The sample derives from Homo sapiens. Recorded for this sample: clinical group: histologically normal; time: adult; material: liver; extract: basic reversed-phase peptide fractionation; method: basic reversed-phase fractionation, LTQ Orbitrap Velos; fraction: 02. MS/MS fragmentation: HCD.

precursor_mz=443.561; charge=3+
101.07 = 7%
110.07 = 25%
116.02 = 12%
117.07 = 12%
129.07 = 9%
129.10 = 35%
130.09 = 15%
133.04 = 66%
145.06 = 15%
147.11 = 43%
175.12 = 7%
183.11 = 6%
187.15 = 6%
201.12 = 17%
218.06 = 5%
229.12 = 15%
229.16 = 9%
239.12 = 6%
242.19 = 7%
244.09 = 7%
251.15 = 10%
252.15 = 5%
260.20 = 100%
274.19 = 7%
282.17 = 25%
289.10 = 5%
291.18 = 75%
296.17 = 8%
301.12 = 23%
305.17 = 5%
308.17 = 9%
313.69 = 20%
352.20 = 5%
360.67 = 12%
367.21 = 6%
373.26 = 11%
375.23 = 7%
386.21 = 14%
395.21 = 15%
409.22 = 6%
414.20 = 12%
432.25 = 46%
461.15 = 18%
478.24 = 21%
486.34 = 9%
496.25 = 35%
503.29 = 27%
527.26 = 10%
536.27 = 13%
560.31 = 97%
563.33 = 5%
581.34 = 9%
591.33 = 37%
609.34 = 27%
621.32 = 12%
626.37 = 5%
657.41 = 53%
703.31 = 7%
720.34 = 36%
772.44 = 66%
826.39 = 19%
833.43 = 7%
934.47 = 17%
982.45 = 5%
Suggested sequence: SGLHTLC(cam)GAGDIK (0.99)
Modified residues: carbamidomethylation on C7
Monoisotopic mass: 1327.6554 Da
Explained intensity: 72%
Backbone bonds with an ion: 12 of 12
Species: Homo sapiens
Precursor neutral mass: 1327.661 Da
Stretches of unproven order: none
Labelled peaks: internal GA-CO at 101.07, immonium H at 110.07, a2 at 117.07, internal GA at 129.07, y1-H2O at 129.10, y1-NH3 at 130.09, immonium C(cam) at 133.04, b2 at 145.06, y1 at 147.11, internal DI-CO at 201.12, internal C(cam)G at 218.06, internal DI at 229.12, internal HT at 239.12, y2-H2O at 242.19, internal AGD at 244.09, internal LH at 251.15, y5²⁺ at 252.15, y2 at 260.20, internal C(cam)GA at 289.10, b6-H2O²⁺ at 296.17, internal GAGD at 301.12, b6²⁺ at 305.17, internal GLH at 308.17, internal LHT at 352.20, y7²⁺ at 360.67, a4 at 367.21, y3 at 375.23, b4 at 395.21, internal GLHT at 409.22, y4 at 432.25, b5-H2O at 478.24, b5 at 496.25, y5 at 503.29, y10-H2O²⁺ at 527.26, y10²⁺ at 536.27, y6 at 560.31, a6 at 581.34, b6-H2O at 591.33, b6 at 609.34, y12²⁺ at 621.32, y7-NH3 at 703.31, y7 at 720.34, b8 at 826.39, y8 at 833.43, y9 at 934.47